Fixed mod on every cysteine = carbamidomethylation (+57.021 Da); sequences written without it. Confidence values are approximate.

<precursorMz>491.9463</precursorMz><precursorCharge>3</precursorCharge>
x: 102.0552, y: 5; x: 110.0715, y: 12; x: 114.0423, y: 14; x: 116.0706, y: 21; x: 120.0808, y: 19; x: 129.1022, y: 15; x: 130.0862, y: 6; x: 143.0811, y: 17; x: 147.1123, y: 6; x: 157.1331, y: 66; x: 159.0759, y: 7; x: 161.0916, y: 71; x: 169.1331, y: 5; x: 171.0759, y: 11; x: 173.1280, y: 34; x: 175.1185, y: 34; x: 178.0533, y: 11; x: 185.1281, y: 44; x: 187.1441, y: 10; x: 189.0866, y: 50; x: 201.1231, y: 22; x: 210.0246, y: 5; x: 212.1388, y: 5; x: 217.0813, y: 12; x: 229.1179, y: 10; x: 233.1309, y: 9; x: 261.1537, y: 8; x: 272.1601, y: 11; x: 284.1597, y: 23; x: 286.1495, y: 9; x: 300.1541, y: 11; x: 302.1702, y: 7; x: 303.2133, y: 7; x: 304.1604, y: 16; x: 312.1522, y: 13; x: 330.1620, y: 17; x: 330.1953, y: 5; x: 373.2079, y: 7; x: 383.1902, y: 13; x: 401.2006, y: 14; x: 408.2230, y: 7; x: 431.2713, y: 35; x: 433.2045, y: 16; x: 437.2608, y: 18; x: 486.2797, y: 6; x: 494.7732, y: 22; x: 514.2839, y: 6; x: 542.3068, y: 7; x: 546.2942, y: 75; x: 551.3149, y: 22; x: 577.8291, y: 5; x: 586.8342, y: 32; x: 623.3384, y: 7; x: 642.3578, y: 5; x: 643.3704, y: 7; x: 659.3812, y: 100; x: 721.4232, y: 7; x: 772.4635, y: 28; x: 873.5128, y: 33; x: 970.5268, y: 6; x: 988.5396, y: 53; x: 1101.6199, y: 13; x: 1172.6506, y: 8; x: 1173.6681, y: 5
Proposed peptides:
1. RVEAM(ox)VIRELNK (fairly confident, 90%)
Modifications: oxidation on M5; Error: +2.5 ppm; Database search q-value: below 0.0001; Taxon: Homo sapiens; Neutral mass: 1472.817 Da; Order not shown by the fragments: R1-V6, E9-L10
Ion assignments: 102.0552: immonium E; 120.0808: b2-NH3²⁺; 129.1022: y1-H2O; 130.0862: y1-NH3; 147.1123: y1; 261.1537: y2; 330.1953: y5²⁺; 408.2230: b7²⁺; 486.2797: b8²⁺; 642.3578: y5-NH3; 659.3812: y5; 772.4635: y6

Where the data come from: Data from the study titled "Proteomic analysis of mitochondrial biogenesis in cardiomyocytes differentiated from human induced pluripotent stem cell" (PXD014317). The study covers Homo sapiens and Mus musculus. Sample details: material: heart; time: adult (90 days); extract: mitochondria-enriched protein extract. Proteins were subjected to digestion with trypsin. Instrument = Q Exactive.